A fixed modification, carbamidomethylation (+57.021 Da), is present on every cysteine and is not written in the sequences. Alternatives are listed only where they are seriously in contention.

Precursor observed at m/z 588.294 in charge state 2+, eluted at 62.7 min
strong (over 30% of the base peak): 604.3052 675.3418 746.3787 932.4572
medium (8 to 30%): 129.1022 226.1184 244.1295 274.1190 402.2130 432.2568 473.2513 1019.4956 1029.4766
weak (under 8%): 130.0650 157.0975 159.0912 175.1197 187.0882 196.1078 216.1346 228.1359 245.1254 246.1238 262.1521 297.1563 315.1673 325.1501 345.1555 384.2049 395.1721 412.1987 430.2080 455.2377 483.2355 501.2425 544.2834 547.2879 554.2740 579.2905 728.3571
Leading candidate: (+27.99)-KSWAAGDAVSR
Confidence: moderate, 65%
Not ruled out: K(+27.99)SWAAGDAVSR (very weak, 25%)
Too few site-determining ions to place the modification firmly.
Protein: Probable 2-methylcitrate dehydratase (PDH1, Q12428); Organism: Saccharomyces cerevisiae
Peaks accounted for, taking the likeliest candidate: a_1 (129.1022); b_1 (157.0975); imm(W) (159.0912); y_1 (175.1197); a_2 (216.1346); b_2-H2O (226.1184); b_2 (244.1295); y_2-NH3 (245.1254); int(SW-CO) (246.1238); y_2 (262.1521); int(SW) (274.1190); int(SWA) (345.1555); a_3 (402.2130); b_3-H2O (412.1987); b_3 (430.2080); y_4 (432.2568); a_4 (473.2513); b_4-H2O (483.2355); b_4 (501.2425); y_5 (547.2879); b_5-H2O (554.2740); parent-H2O++ (579.2905); y_6 (604.3052); y_7 (675.3418); y_8 (746.3787); y_9 (932.4572); y_10 (1019.4956)

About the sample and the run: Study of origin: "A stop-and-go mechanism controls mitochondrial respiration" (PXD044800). Taxon: Saccharomyces cerevisiae. Experimental condition: material: mitochondria. The sample was digested using trypsin. Spectra from Orbitrap Exploris 480.